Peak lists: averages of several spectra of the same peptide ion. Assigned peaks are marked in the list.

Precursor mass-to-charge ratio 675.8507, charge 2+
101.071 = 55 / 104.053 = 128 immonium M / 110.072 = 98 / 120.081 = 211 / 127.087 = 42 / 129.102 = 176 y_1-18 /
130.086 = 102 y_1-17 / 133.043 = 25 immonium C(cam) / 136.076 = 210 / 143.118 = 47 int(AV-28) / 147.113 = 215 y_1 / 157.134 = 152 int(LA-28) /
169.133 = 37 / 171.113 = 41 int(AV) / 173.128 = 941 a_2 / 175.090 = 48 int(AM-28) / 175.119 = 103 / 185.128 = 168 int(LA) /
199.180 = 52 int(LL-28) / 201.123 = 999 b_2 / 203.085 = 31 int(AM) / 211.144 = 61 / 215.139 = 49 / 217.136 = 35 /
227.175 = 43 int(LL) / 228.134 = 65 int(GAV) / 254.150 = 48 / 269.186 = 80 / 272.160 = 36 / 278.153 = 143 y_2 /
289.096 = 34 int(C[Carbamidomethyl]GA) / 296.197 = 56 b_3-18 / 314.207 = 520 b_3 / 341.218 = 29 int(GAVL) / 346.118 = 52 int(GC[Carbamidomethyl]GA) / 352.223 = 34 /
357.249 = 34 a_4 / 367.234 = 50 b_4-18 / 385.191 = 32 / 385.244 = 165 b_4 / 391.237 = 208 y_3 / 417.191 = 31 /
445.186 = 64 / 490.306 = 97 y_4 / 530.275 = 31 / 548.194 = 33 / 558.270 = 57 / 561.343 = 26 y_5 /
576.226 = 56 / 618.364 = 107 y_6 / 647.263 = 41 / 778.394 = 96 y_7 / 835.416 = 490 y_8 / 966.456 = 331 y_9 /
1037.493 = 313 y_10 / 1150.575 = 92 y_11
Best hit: SLLAMGC[Carbamidomethyl]GAVLMK
Certainty: firm
Modified residues: carbamidomethylation on C7
Monoisotopic mass: 1349.6869 Da
Bond coverage: 11 of 12
Stretches of unproven order: S1-L2

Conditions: Sample organism: Escherichia coli. Fragmentation = HCD.